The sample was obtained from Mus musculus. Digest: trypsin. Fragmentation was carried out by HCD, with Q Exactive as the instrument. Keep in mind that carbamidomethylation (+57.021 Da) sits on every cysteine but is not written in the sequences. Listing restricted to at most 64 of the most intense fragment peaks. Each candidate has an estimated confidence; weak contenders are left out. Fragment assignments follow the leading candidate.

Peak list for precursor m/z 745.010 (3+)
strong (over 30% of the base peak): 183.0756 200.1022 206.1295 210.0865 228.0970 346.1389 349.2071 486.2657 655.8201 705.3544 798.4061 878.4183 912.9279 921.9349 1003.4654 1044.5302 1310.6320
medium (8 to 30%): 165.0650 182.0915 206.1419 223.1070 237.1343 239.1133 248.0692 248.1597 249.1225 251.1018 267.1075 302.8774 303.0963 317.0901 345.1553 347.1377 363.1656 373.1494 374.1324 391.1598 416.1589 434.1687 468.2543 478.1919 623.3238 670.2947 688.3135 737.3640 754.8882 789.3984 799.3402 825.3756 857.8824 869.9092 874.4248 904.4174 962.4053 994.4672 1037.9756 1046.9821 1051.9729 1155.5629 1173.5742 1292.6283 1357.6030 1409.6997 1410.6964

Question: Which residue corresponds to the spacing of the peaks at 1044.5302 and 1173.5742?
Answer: Here the gap is 129.0440, a match for glutamate (E) with its residue mass of 129.0426.

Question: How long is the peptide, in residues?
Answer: A total of 19 residues.

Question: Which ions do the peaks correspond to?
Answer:
y2	248.1597
y3	349.2071
y4	486.2657
y5	623.3238
y6	737.3640
y7	874.4248
y9	1044.5302
y10	1173.5742
y11	1310.6320
y11^2+	655.8201
y12	1409.6997
y12^2+	705.3544
y13^2+	754.8882
y14^2+	798.4061
y15^2+	878.4183
y16^2+	921.9349
y17^2+	1003.4654
y18^2+	1046.9821
b2	228.0970
b3	391.1598
b4	478.1919
y4-18	468.2543
y10-18	1155.5629
y11-18	1292.6283
y14-18^2+	789.3984
y15-17^2+	869.9092
y16-18^2+	912.9279
y17-18^2+	994.4672
y18-18^2+	1037.9756
b2-18	210.0865
b3-18	373.1494
b3-17	374.1324
a2	200.1022
a3	363.1656
internal-SY-28	223.1070
internal-VH	237.1343
internal-HT	239.1133
internal-SC	248.0692
internal-SY	251.1018
internal-HE	267.1075
internal-CSV	347.1377
internal-SCSV	434.1687
y12 13C	1410.6964

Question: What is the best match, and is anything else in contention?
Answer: [+26.0157]-NSYSCSVVHEGLHNHHTTK
Assignment confidence: fairly confident, 85%
Competing matches: none close

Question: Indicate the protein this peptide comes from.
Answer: Immunoglobulin heavy constant gamma 2A (Ighg2a, P01865), residues 303 to 321 (shared; other genes: 3).

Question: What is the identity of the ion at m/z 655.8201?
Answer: At m/z 655.8201 the ion is y11^2+, which denotes the last 11 residues (HEGLHNHHTTK), charge 2+.

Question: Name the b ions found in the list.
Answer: b2, b3 and b4.